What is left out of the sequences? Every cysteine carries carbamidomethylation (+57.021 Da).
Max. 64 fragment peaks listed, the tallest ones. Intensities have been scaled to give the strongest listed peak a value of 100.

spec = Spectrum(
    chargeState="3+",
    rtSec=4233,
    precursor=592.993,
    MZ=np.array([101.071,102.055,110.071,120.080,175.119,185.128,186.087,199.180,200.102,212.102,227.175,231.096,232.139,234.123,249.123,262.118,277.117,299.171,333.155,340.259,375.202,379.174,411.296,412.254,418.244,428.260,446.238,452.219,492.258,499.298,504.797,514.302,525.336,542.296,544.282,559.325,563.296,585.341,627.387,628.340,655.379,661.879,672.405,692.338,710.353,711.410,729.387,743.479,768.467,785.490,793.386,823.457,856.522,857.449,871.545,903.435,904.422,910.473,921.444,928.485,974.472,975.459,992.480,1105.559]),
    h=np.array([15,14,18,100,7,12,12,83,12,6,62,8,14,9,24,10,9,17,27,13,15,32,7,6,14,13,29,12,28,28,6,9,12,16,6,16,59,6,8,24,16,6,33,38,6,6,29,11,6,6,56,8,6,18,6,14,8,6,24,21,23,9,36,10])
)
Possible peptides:
1. ILLANFLAQTEALM(+15.99)RG, high, 99%
Molecular formula: C79H133N21O23S | Source protein: Glucose-6-phosphate isomerase (GPI, P06744) | Protein positions: 424-439 | Species: Homo sapiens
Assigned peaks: 120.08 = F immonium, 199.18 = a2, 227.18 = b2, 563.30 = y5, 793.39 = y7, 692.34 = y6, 992.48 = y9, 672.41 = b6, 379.17 = y3, 446.24 = internal LANF, 729.39 = y7-CH4SO, 492.26 = y4, 499.30 = y5-CH4SO, 333.16 = internal ANF, 921.44 = y8, 628.34 = y6-CH4SO, 974.47 = y9-H2O, 928.49 = y9-CH4SO, 857.45 = y8-CH4SO, 299.17 = internal LAN, 655.38 = b6-NH3, 375.20 = internal NFL, 101.07 = Q immonium, 232.14 = y2, 102.06 = E immonium, 903.44 = y8-H2O, 428.26 = y4-CH4SO, 340.26 = b3, 186.09 = internal AN, 200.10 = internal AQ, 452.22 = y8-H2O²⁺, 185.13 = internal LA, 525.34 = b5, 262.12 = internal NF, 1105.56 = y10, 234.12 = internal NF-CO, 975.46 = y9-NH3, 231.10 = internal TE, 904.42 = y8-NH3, 411.30 = b4, 710.35 = y13-H2O²⁺, 544.28 = y10-H2O²⁺, 768.47 = b7-NH3, 856.52 = b8, 785.49 = b7, 412.25 = internal LLAN

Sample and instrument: organism=Homo sapiens. The sample: clinical group: histologically normal; time: fetal; material: heart; extract: SDS-PAGE gel protein fractionation; method: gel fractionation, LTQ Orbitrap Velos; fraction: 10. Ion dissociation was performed by HCD.